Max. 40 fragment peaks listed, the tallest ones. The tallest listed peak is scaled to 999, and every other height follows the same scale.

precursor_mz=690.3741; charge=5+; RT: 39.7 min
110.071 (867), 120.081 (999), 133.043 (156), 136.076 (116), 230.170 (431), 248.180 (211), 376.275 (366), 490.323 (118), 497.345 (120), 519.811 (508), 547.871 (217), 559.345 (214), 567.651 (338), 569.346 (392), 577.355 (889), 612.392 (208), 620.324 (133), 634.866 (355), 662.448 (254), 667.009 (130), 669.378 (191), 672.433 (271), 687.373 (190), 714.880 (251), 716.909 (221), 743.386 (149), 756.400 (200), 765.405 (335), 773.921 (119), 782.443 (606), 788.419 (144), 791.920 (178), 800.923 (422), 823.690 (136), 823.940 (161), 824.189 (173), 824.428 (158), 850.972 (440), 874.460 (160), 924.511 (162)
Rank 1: [TMT6plex]-LVRPEVDVMC[Carbamidomethyl]TAFHDNE[Dehydrated]ETFLK[TMT6plex]K[TMT6plex]
Confidence: long shot, 35%
Lower-ranked matches: [TMT6plex]-LVRPEVDVMC[Carbamidomethyl]TAFHD[Dehydrated]NEETFLK[TMT6plex]K[TMT6plex] (long shot, 30%); [TMT6plex]-LVRPEVDVMC[Carbamidomethyl]TAFHDNEE[Dehydrated]TFLK[TMT6plex]K[TMT6plex] (long shot, 15%); [TMT6plex]-LVRPEVDVMC[Carbamidomethyl]TAFHDNEET[Dehydrated]FLK[TMT6plex]K[TMT6plex] (long shot, 5%)
The fragments leave the site open.
From protein: Albumin (ALB, P02768)
Species: Homo sapiens
Ion assignments for the first candidate: 376.275 [y1]; 497.345 [y4^2]; 547.871 [y5^2]; 612.392 [y6^2]; 782.443 [y9^2]; 850.972 [y10^2]; 567.651 [y10^3]; 924.511 [y11^2]; 519.811 [b7^2]; 569.346 [b8^2]; 634.866 [b9^2]; 714.880 [b10^2]; 765.405 [b11^2]; 800.923 [b12^2]; 874.460 [b13^2]; 756.400 [b11-H2O^2]; 791.920 [b12-H2O^2]; 110.071 [immonium H]; 120.081 [immonium F]; 133.043 [immonium C(cam)]; 230.170 [intact tag]

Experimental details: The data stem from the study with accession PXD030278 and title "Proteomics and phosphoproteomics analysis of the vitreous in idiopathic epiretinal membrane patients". Species sampled: Homo sapiens. Vitreous lysed with protease and phosphatase inhibitors, acetone-precipitated, trypsin-digested, TMT-labelled, high-pH RP fractionated into 9 fractions, IMAC phosphopeptide enrichment; nanoLC-MS/MS on Orbitrap Exploris 480 with FAIMS, DDA HCD. Conditions of this sample: material: vitreous humor. Protein digestion was performed with trypsin. Fragmentation was carried out by HCD, with Orbitrap Exploris 480 as the instrument.